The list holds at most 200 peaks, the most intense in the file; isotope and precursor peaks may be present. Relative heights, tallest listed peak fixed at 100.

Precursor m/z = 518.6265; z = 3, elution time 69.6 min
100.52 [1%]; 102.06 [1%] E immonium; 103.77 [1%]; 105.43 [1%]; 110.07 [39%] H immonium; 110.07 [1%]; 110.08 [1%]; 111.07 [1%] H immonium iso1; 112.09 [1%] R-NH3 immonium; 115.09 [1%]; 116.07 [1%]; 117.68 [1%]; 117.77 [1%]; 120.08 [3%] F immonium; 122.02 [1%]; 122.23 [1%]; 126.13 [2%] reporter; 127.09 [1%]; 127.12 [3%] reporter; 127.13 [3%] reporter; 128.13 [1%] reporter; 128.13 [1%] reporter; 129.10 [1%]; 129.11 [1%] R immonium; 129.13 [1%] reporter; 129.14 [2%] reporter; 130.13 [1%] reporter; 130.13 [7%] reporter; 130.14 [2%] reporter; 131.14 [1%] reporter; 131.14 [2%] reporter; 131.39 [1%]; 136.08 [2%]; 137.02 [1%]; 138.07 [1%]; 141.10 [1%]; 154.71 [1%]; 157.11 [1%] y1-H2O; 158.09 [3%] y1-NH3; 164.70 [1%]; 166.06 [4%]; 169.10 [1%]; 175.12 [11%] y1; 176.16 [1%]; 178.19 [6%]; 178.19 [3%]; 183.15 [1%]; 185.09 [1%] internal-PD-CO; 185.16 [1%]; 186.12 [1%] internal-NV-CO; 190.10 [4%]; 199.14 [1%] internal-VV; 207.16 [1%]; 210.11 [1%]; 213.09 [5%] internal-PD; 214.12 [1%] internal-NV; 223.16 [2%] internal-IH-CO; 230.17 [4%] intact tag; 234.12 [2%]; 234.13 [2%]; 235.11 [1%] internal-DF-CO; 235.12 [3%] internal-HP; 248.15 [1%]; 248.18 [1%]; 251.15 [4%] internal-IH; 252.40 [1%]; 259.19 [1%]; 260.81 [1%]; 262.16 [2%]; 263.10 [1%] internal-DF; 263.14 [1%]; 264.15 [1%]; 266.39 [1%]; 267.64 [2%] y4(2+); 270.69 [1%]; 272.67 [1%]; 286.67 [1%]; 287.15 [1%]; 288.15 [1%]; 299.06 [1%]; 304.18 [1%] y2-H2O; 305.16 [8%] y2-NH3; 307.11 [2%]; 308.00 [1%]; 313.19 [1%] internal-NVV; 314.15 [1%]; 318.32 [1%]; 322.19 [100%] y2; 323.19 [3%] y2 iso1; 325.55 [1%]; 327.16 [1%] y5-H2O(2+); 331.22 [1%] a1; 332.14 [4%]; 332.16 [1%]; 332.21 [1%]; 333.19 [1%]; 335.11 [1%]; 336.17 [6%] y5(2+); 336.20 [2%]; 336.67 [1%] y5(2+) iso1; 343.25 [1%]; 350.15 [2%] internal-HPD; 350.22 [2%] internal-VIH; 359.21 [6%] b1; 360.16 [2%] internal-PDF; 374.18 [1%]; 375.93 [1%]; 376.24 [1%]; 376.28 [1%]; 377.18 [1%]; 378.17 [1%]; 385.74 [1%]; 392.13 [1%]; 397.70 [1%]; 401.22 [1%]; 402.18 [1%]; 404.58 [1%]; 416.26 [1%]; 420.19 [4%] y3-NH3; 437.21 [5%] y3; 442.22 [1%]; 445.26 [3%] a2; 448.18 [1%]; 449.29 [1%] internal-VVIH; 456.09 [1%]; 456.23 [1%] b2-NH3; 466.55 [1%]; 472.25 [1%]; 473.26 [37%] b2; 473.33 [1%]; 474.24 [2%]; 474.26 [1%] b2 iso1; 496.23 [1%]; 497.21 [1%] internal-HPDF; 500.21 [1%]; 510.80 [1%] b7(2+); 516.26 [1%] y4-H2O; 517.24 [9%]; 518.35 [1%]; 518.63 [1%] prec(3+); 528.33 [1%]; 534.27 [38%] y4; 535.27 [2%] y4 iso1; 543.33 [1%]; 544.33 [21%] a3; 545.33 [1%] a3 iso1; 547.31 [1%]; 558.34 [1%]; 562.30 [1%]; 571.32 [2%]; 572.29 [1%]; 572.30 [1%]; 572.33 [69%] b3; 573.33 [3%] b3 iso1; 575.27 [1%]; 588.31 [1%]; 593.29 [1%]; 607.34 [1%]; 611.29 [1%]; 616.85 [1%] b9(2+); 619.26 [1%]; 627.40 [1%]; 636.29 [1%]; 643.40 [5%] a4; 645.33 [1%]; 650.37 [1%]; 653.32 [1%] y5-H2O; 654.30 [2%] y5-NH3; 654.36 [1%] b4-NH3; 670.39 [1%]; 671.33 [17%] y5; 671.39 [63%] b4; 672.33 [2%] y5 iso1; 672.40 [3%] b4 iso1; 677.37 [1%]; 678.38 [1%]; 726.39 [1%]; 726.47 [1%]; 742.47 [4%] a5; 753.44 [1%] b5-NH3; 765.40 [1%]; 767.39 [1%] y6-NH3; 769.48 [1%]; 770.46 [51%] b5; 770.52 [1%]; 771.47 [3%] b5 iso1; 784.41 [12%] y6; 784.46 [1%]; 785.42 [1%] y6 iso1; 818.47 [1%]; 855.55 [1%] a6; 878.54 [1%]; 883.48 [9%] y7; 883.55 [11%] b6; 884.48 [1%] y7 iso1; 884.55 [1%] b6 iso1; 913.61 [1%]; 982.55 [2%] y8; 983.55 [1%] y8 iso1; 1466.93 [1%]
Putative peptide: [TMT6plex]-ENVVVIHPDFR
Confidence: high, 99%
Other candidates: none in contention
Mods: a TMT 6/10/11-plex tag on the N-terminus
Formula: C68[13C]4H113N18[15N]O19
Monoisotopic mass: 1552.8565 Da
Precursor error: +0.8 ppm
Explained intensity: 86%
Protein match: von Willebrand factor A domain-containing protein 8 (VWA8, A3KMH1)
Protein positions: 888-898

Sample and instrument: Organism(s): Homo sapiens. Digestion protease: trypsin. Instrument and fragmentation method: Q Exactive, HCD.